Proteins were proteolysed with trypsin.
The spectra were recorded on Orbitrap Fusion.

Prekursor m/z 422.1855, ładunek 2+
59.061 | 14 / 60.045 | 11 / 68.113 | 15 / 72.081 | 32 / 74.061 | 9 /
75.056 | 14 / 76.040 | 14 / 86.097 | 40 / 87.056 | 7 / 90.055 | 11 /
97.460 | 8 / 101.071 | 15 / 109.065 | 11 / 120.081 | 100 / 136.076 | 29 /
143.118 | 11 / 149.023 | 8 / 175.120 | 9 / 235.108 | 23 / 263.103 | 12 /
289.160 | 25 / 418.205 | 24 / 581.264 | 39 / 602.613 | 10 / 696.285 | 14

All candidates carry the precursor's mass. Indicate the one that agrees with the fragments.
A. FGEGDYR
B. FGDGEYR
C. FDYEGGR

The answer is FDYEGGR, option C. Compare the matched b and y ions: 2 for A, 2 for B and 6 for C.

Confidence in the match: very high, 99%
Peak labels: 120.08 [Imm-F] | 136.08 [Imm-Y] | 175.12 [y1] | 235.11 [a2] | 263.10 [b2] | 289.16 [y3] | 418.21 [y4] | 581.26 [y5] | 696.29 [y6]